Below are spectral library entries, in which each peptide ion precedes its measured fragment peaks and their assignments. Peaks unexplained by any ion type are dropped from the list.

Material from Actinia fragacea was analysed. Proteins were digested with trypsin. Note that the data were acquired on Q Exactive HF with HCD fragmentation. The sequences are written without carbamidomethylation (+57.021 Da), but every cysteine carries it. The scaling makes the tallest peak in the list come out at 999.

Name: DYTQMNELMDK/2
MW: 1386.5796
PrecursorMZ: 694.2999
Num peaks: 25
101.0716 140 immonium Q
102.0557 135 immonium E
104.0535 87 immonium M
129.1027 409 y1-H2O
130.0867 134 y1-NH3
136.0761 999 immonium Y
147.1131 271 y1
216.0990 61 internal-NE-CO
230.1134 211 internal-TQ
244.0935 108 internal-NE
244.1294 66 y2-H2O
251.1032 827 a2
262.1403 193 y2
265.1191 104 internal-YT
279.0981 268 b2
357.1776 95 internal-NEL
362.1347 92 b3-H2O
380.1465 78 b3
393.1803 169 y3
506.2673 163 y4
749.3506 204 y6
880.3922 362 y7
991.4258 127 y8-NH3
1008.4489 140 y8
1109.4998 231 y9
ID confidence: secure